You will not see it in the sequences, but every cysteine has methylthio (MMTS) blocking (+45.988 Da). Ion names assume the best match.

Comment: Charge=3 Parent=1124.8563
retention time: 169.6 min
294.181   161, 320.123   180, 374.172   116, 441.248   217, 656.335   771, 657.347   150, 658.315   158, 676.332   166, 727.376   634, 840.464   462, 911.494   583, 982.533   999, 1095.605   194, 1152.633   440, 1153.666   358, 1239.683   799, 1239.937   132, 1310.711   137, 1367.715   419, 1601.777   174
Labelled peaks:
mz,ion
982.533,y9
1239.683,y12
656.335,y5
727.376,y6
911.494,y8
840.464,y7
1152.633,y11
1367.715,y14
441.248,y3
1095.605,y10
320.123,b3
1601.777,y16
676.332,b7
294.181,y2
658.315,b7-18
1310.711,y13
Best candidate: GFDVGTVMSM(ox)LSGSGGGSQSM(ox)GASGLAALASQFFK (prob. 50%); else GFDVGTVM(ox)SMLSGSGGGSQSM(ox)GASGLAALASQFFK (prob. 25%); else GFDVGTVM(ox)SM(ox)LSGSGGGSQSMGASGLAALASQFFK (prob. 15%)
Protein's organism: Saccharomyces cerevisiae; Neutral mass: 3371.547 Da

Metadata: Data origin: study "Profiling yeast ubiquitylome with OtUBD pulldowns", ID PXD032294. The sample comes from Saccharomyces cerevisiae. The sample: material: whole cell lysate, affinity pulldown eluate; medium: YPD; time: mid-exponential phase. Digestion was done with trypsin. MS instrument: Q Exactive.